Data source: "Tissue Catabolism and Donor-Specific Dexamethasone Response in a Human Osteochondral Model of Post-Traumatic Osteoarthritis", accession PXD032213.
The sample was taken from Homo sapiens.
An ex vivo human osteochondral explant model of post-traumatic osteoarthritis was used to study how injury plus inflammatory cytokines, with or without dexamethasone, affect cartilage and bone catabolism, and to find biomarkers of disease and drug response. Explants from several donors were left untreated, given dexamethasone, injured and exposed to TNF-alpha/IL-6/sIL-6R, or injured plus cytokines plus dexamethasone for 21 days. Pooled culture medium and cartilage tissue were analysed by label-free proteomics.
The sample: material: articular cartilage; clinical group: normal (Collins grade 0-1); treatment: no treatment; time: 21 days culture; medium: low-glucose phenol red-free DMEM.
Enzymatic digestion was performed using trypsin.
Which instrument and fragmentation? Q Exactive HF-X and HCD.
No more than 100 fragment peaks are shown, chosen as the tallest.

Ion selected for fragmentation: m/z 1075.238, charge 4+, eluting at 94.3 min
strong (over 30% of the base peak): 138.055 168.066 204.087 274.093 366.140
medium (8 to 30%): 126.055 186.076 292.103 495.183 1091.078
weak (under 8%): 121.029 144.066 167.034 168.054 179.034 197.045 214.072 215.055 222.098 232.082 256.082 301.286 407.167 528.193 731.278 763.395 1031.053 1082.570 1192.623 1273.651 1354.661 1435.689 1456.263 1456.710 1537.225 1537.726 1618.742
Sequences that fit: not identified